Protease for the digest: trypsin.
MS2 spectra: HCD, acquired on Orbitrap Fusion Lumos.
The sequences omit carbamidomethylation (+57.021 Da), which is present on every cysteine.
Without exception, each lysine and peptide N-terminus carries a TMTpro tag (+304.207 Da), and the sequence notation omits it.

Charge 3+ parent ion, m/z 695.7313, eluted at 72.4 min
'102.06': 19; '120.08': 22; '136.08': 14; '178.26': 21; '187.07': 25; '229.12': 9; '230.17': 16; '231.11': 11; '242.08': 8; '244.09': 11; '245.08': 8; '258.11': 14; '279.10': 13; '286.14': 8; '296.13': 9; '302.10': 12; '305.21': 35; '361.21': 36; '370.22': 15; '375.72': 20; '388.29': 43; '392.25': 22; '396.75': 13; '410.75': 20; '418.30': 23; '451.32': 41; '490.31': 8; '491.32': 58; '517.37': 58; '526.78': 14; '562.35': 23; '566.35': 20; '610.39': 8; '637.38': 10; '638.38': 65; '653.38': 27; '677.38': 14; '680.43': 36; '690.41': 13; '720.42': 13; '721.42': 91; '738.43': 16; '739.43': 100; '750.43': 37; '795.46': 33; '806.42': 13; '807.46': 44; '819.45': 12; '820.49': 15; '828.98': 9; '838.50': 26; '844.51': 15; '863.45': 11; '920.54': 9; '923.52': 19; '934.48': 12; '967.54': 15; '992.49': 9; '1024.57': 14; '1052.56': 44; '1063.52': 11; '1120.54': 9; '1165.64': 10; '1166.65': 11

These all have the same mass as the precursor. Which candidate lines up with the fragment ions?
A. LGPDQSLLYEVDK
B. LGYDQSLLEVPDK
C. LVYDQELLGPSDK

The answer is C. Ion types: b and y; matched: 3 for A, 4 for B and 14 for C.

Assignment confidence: almost certain, 99%
Assigned peaks: immonium E at 102.06; immonium Y at 136.08; whole tag at 305.21; y4++ at 375.72; b1 at 418.30; y1 at 451.32; b2 at 517.37; y2 at 566.35; y3 at 653.38; b3 at 680.43; y4 at 750.43; b4 at 795.46; y5 at 807.46; y6 at 920.54; b5 at 923.52; a6 at 1024.57; b6 at 1052.56; b7 at 1165.64; b7 isotope at 1166.65